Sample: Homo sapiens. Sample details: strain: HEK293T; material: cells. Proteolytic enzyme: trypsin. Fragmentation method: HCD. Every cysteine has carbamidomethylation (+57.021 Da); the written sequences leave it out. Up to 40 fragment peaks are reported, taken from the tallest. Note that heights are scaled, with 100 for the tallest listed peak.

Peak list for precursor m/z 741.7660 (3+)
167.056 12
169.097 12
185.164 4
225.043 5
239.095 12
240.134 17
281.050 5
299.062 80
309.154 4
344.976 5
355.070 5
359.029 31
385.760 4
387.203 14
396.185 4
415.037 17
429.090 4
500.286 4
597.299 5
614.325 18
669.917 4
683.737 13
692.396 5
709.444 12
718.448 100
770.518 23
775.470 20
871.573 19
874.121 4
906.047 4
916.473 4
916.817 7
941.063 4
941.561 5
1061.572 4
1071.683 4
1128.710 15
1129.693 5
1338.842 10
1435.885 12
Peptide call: SSPAAFINPPIGTVTPALKLTK (90%)
PTMs: none; Monoisotopic mass: 2222.2675 Da; Explained intensity: 56%; Cleavages seen: 9 of 21; From protein: Polymerase delta-interacting protein 3 (POLDIP3, Q9BY77); Protein positions: 126-147; Order taken from the database: P3-A4, A5-I7, P10-I11, T13-V14, P16-K22
Marked peaks:
| m/z | ion |
|---|---|
| 169.097 | int PA |
| 240.134 | int PAA |
| 309.154 | int NPP |
| 385.760 | y7++ |
| 387.203 | int PAAF |
| 396.185 | b5-H2O |
| 500.286 | int PAAFI |
| 669.917 | y13++ |
| 683.737 | y20+++ |
| 709.444 | y14-H2O++ |
| 718.448 | y14++ |
| 770.518 | y7 |
| 775.470 | y15++ |
| 871.573 | y8 |
| 941.063 | y18++ |
| 941.561 | y18++ M+1 |
| 1071.683 | y10 |
| 1128.710 | y11 |
| 1338.842 | y13 |
| 1435.885 | y14 |